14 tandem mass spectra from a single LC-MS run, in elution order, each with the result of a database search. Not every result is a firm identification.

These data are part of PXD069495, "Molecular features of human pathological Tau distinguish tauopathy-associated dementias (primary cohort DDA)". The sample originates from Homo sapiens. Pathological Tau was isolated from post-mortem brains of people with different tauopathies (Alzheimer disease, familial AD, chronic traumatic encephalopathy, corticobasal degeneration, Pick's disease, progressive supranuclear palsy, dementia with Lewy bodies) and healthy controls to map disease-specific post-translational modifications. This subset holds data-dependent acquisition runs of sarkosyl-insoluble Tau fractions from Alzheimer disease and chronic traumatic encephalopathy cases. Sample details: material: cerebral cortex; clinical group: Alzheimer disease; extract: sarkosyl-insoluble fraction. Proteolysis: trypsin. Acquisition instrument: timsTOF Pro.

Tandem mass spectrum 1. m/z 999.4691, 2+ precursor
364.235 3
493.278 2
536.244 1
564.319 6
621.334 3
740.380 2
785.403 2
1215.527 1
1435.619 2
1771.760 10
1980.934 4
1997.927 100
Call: IIHEAGYSEEEC(pam)KQYK
How sure: 90%
Mods: propionamide on C12; Molecular formula: C87H132N22O30S; Intensity explained: 93%; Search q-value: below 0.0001; From protein: Guanine nucleotide-binding protein G(i) subunit alpha-1 (GNAI1, P63096)
Peak identities: 364.235: b3; 493.278: b4; 564.319: b5; 621.334: b6; 740.380: y5; 1771.760: y14; 1997.927: p

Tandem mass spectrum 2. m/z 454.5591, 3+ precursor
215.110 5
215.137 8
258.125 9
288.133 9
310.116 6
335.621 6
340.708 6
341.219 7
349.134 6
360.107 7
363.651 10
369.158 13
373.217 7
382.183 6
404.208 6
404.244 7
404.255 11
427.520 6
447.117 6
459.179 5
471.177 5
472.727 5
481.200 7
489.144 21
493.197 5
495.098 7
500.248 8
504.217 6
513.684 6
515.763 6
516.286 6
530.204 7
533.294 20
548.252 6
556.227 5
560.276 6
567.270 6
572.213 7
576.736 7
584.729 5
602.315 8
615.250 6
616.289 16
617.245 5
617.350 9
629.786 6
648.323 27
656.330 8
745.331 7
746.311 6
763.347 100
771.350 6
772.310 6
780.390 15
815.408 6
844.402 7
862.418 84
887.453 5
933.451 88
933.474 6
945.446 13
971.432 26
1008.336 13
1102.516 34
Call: LEWAVDDEEKK
How sure: 99%
Mods: none; Molecular formula: C60H92N14O22; Intensity explained: 58%; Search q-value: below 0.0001; From protein: PH and SEC7 domain-containing protein 3 (PSD3, Q9NYI0)
Peak identities: 215.137: a2; 258.125: int. WA; 360.107: int. DDE; 382.183: y6++; 404.255: y3; 489.144: int. DDEE; 500.248: b4; 533.294: y4; 560.276: y9++; 616.289: y10-NH3++; 648.323: y5; 745.331: y6-H2O; 746.311: y6-NH3; 763.347: y6; 844.402: y7-H2O; 862.418: y7; 933.451: y8; 1102.516: y9-NH3

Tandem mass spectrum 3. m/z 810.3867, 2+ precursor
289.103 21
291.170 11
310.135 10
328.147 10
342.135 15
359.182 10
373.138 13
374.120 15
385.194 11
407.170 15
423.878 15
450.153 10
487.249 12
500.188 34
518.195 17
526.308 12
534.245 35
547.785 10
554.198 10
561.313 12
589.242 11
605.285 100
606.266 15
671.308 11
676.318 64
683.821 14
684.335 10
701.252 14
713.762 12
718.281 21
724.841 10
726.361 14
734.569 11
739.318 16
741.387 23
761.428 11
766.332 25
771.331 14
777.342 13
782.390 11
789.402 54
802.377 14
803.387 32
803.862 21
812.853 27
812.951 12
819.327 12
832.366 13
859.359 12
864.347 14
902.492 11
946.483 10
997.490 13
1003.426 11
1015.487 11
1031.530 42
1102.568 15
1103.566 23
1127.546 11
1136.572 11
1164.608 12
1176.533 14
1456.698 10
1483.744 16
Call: C(pam)NTQAELLAAGC(pam)QR
How sure: 99%
Mods: propionamide on C1 and propionamide on C12; Molecular formula: C64H110N22O23S2; Intensity explained: 37%; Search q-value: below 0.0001; From protein: Integrin beta-4 (ITGB4, P16144)
Peak identities: 500.188: b4-H2O; 534.245: y4; 589.242: b5; 605.285: y5; 676.318: y6; 701.252: b6-NH3; 718.281: b6; 789.402: y7; 902.492: y8; 997.490: b9-H2O; 1015.487: b9; 1031.530: y9; 1102.568: y10

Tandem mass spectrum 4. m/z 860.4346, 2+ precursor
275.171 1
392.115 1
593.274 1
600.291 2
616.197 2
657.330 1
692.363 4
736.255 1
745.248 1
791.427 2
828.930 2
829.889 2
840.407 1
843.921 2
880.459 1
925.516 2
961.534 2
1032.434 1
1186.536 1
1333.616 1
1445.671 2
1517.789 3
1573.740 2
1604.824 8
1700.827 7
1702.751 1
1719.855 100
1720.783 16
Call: DSPTQEREELFIQK
How sure: 90%
Mods: none; Molecular formula: C74H118N20O27; Intensity explained: 68%; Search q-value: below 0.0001; From protein: Serine/threonine-protein phosphatase 2A 56 kDa regulatory subunit delta isoform (PPP2R5D, Q14738)
Peak identities: 275.171: y2; 593.274: b10++; 1445.671: b12; 1517.789: y12; 1573.740: b13; 1604.824: y13; 1719.855: p

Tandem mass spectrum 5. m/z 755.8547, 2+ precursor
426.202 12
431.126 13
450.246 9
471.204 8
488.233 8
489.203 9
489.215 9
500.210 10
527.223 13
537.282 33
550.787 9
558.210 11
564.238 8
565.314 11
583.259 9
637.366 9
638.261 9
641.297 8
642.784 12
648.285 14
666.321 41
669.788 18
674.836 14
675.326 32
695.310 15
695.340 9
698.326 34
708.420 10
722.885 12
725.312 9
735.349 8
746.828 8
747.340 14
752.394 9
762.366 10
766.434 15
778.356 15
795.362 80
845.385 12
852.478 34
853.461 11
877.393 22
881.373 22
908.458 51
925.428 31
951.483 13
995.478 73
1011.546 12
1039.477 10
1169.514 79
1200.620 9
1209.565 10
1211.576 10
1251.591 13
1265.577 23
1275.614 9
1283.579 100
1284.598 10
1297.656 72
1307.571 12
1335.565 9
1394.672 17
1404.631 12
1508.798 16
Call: NINC(pam)SIEESFQR
How sure: 99%
Mods: propionamide on C4; Molecular formula: C62H99N19O23S; Intensity explained: 44%; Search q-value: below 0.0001; From protein: Hydroxymethylglutaryl-CoA lyase, mitochondrial (HMGCL, P35914)
Peak identities: 450.246: y3; 489.215: int. INC(pam)S; 537.282: y4; 666.321: y5; 698.326: b6-H2O; 747.340: p-NH3++; 795.362: y6; 845.385: b7; 908.458: y7; 995.478: y8; 1169.514: y9; 1265.577: y10-H2O; 1283.579: y10

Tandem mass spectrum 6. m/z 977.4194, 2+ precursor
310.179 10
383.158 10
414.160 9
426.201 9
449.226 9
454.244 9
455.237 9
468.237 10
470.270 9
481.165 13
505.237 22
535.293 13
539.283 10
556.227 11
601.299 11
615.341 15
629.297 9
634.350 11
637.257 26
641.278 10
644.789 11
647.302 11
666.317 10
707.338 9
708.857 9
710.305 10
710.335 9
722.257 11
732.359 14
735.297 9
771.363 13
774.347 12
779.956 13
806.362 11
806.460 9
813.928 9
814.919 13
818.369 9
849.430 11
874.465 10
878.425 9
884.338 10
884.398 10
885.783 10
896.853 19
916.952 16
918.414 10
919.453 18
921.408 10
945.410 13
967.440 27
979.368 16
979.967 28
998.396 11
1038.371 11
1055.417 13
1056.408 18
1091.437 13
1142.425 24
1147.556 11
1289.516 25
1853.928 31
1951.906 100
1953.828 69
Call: EGITTYFSGNC(pam)TM(ox)EDAK
How sure: 90%
Mods: propionamide on C11 and oxidation on M13; Molecular formula: C81H124N20O32S2; Intensity explained: 14%; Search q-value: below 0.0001; From protein: Dipeptidyl peptidase 3 (DPP3, Q9NY33)
Peak identities: 647.302: b6-H2O; 710.305: y6; 998.396: y8; 1055.417: y9; 1289.516: y11; 1953.828: p

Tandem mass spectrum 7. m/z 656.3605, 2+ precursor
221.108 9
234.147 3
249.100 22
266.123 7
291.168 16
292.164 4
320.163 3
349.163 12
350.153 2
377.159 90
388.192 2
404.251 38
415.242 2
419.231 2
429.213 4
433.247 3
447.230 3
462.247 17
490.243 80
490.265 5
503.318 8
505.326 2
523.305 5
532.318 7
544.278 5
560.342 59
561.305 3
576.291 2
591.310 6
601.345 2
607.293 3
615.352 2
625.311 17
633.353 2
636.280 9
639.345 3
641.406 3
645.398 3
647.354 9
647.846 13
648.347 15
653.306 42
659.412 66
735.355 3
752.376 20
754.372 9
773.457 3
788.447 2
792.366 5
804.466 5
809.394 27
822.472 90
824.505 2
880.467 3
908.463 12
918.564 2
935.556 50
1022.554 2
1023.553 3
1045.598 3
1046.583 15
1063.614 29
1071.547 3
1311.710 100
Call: (pyro)-QHQLYVGVLGSK
How sure: 99%
Mods: cyclisation to pyroglutamate on the N-terminus; Molecular formula: C60H94N16O17; Intensity explained: 91%; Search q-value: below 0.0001; From protein: N(G),N(G)-dimethylarginine dimethylaminohydrolase 1 (DDAH1, O94760)
Peak identities: 234.147: y2; 249.100: b2; 266.123: int. HQ; 291.168: y3; 320.163: int. YVG; 349.163: a3; 377.159: b3; 404.251: y4; 419.231: int. YVGV; 433.247: int. LYVG; 462.247: a4; 490.243: b4; 503.318: y5; 523.305: y10-H2O++; 532.318: y10++; 560.342: y6; 625.311: a5; 636.280: b5-NH3; 641.406: y7-H2O; 647.354: p-H2O++; 647.846: p-NH3++; 648.347: p-NH3++ 13C; 653.306: b5; 659.412: y7; 735.355: b6-NH3; 752.376: b6; 792.366: b7-NH3; 804.466: y8-H2O; 809.394: b7; 822.472: y8; 880.467: a8; 908.463: b8; 935.556: y9; 1045.598: y10-H2O; 1046.583: y10-NH3; 1063.614: y10; 1311.710: p

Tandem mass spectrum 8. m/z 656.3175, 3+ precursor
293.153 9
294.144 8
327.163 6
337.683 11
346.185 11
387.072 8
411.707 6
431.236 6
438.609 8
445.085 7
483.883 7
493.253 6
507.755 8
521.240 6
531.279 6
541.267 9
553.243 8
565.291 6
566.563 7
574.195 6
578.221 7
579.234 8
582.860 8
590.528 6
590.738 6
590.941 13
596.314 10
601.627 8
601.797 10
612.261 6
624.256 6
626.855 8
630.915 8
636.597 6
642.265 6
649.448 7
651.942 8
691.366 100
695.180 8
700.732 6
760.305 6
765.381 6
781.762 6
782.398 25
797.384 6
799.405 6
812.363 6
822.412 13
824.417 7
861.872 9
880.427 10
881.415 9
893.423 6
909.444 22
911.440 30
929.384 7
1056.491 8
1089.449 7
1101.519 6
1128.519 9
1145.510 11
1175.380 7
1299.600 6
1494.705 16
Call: FANHVNVEFSMPTTSASK
How sure: 90%
Mods: none; Molecular formula: C86H131N23O28S; Intensity explained: 39%; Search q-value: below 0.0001; From protein: Stonin-2 (STON2, Q8WXE9)
Peak identities: 346.185: y7++; 411.707: y8++; 493.253: y5; 521.240: b9-NH3++; 691.366: y7; 765.381: b7-NH3; 782.398: b7; 822.412: y8; 893.423: b8-H2O; 909.444: y9; 911.440: b8; 1056.491: y10; 1128.519: b10-NH3

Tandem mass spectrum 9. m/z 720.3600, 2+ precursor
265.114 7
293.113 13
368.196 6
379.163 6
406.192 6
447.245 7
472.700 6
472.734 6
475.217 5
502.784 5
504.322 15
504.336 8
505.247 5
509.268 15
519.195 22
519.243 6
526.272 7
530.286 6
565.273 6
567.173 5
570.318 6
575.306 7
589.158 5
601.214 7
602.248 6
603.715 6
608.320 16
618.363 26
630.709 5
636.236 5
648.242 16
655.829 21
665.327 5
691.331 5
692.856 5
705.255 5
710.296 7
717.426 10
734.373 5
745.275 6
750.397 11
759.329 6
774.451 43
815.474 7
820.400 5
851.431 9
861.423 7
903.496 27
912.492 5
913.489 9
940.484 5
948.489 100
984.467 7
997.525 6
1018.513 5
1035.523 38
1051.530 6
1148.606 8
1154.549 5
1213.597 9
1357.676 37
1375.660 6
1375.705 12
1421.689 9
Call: EPYM(ox)EGVNPFIK
How sure: 90%
Mods: oxidation on M4; Molecular formula: C66H98N14O20S; Intensity explained: 29%; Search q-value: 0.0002; From protein: Ras GTPase-activating protein 1 (RASA1, P20936)
Peak identities: 368.196: int. GVNP; 504.322: y4; 519.195: b4-H2O; 602.248: b5-CH4SO; 618.363: y5; 648.242: b5-H2O; 655.829: y11++; 705.255: b6-H2O; 717.426: y6; 774.451: y7; 903.496: y8; 1213.597: y10

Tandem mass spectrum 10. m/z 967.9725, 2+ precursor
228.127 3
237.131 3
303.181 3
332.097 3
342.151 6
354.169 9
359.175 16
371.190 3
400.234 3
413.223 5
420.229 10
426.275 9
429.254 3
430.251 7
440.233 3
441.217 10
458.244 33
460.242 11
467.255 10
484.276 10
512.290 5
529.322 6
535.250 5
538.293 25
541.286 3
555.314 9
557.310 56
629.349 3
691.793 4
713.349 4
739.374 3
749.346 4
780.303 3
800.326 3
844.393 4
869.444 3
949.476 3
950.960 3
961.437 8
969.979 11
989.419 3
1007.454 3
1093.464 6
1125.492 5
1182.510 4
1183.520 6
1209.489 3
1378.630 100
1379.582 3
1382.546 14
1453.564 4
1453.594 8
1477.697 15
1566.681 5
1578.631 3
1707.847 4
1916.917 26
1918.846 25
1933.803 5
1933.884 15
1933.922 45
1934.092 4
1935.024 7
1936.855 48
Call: QVMVVPVGPTC(pam)DEYAQK
How sure: 90%
Mods: propionamide on C11; Molecular formula: C84H135N21O27S2; Intensity explained: 38%; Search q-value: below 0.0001; From protein: Threonine--tRNA ligase 1, cytoplasmic (TARS1, P26639)
Peak identities: 342.151: b3-NH3; 359.175: b3; 429.254: int. VMVV; 430.251: a4; 440.233: b4-H2O; 441.217: b4-NH3; 458.244: b4; 557.310: b5; 1125.492: y9; 1182.510: y10; 1378.630: y12; 1477.697: y13

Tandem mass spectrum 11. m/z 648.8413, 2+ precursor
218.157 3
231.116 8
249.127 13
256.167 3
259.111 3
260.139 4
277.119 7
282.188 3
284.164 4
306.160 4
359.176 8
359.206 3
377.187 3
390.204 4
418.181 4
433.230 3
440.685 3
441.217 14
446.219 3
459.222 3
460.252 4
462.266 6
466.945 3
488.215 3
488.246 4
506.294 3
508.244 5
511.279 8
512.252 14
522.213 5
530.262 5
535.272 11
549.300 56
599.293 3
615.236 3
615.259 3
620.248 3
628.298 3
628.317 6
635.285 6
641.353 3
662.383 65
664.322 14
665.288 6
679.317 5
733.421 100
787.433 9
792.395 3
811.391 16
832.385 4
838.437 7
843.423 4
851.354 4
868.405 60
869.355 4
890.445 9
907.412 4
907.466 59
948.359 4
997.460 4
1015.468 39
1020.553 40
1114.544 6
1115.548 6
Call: EFIC(pam)ALSVTSR
How sure: 99%
Mods: propionamide on C4; Molecular formula: C56H93N15O18S; Intensity explained: 50%; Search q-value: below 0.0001; From protein: Hippocalcin-like protein 4 (HPCAL4, Q9UM19)
Peak identities: 259.111: b2-H2O; 277.119: b2; 359.176: int. IC(pam)A; 390.204: b3; 462.266: y4; 549.300: y5; 635.285: b5; 662.383: y6; 733.421: y7; 890.445: y8-NH3; 907.466: y8; 1020.553: y9

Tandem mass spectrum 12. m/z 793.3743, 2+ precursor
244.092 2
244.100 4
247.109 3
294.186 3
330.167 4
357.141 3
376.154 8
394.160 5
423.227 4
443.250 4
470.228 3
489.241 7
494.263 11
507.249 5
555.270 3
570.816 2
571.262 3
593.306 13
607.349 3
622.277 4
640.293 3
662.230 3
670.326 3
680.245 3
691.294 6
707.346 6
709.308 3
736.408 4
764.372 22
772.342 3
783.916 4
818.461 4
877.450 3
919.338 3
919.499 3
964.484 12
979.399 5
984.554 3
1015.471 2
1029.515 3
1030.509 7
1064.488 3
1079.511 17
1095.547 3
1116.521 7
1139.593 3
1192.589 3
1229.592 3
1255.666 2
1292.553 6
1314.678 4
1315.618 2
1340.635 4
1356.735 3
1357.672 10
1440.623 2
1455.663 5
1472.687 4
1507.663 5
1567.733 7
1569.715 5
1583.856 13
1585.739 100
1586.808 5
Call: (ac)-SYTLDSLGNPSAYR
How sure: 99%
Mods: acetylation on the N-terminus; Molecular formula: C69H104N18O25; Intensity explained: 53%; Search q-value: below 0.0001; From protein: Neurofilament medium polypeptide (NEFM, P07197)
Peak identities: 330.167: int. TLD; 376.154: b3-H2O; 394.160: b3; 489.241: b4-H2O; 507.249: b4; 593.306: y5; 622.277: b5; 691.294: b6-H2O; 707.346: y6; 709.308: b6; 764.372: y7; 877.450: y8; 964.484: y9; 1079.511: y10; 1192.589: y11; 1585.739: p

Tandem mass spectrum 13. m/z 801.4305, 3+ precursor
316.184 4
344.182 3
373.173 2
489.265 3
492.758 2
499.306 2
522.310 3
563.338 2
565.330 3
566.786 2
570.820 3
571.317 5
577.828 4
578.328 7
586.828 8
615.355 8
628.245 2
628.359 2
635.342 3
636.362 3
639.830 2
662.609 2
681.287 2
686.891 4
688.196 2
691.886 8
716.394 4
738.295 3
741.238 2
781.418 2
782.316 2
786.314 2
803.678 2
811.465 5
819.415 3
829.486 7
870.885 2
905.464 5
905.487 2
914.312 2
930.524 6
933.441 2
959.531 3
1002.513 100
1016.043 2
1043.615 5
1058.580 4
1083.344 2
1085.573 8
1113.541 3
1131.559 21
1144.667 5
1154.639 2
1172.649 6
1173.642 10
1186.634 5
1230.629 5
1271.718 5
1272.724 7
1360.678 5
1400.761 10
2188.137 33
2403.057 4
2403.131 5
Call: LVSVASTGTPAM(ox)VDANNGLVTKLK
How sure: 60%
Peak identities: 577.828: y11-H2O++; 586.828: y11++; 636.362: y12++; 1002.513: y20++; 1113.541: b12-H2O; 1131.559: b12; 1154.639: y11-H2O; 1172.649: y11; 1230.629: b13; 1271.718: y12; 1272.724: y12 13C

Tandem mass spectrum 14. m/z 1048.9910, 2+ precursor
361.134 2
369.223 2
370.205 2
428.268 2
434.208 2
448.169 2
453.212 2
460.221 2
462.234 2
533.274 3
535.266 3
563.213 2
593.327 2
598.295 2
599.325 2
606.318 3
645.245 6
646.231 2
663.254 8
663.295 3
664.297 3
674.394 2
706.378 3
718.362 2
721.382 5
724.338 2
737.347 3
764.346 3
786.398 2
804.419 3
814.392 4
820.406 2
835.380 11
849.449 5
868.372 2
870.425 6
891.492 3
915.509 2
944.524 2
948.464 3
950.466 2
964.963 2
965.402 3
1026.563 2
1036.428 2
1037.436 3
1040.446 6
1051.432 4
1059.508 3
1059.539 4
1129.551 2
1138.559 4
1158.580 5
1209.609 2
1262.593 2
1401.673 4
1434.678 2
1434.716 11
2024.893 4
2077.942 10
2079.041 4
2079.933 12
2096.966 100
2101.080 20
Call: WC(pam)SNTPFELIATEETER
How sure: 99%
Mods: propionamide on C2; Molecular formula: C91H137N23O32S; Intensity explained: 48%; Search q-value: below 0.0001; From protein: Maturin (MTURN, Q8N3F0)
Peak identities: 361.134: b2; 448.169: b3; 645.245: b5-H2O; 646.231: b5-NH3; 663.254: b5; 663.295: y5; 764.346: y6; 835.380: y7; 948.464: y8; 1036.428: b8; 1262.593: b10; 1434.678: b12; 1434.716: y12; 2096.966: p